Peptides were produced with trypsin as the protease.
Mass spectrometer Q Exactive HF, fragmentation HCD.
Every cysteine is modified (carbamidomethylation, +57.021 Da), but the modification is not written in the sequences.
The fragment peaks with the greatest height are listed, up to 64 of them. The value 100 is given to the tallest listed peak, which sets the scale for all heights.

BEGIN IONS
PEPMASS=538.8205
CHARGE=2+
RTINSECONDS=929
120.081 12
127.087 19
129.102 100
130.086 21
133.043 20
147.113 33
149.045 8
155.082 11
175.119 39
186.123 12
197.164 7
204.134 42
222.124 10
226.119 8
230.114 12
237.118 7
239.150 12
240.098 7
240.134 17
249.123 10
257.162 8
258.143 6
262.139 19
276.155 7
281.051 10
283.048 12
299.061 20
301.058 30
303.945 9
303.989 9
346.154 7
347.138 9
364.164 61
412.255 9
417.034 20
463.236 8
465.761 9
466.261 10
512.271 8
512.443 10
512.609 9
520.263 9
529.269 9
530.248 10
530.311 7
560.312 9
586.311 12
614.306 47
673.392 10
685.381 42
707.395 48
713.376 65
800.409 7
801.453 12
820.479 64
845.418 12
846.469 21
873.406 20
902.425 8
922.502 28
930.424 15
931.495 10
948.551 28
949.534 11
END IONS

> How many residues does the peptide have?
It contains 9 residues.

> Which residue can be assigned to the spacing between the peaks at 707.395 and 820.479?
A gap of 113.084 fits leucine or isoleucine (L/I), residue mass 113.084.

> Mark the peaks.
  175.119 y1 +R
  707.395 y6
  820.479 y7 +L
  257.162 b2 +KQ
  520.263 y4-NH3
  466.261 y8-NH3²⁺
  239.150 b2-H2O
  240.134 b2-NH3
  530.311 parent-NH3²⁺
  412.255 int(QLGL)

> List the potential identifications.
KQLGLPHQR
Match probability: 0.99
Other possibilities: -

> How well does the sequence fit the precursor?
That is an error of +1.3 ppm, since the calculated m/z is 538.8198.

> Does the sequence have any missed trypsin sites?
Yes: after K1 (1 in all).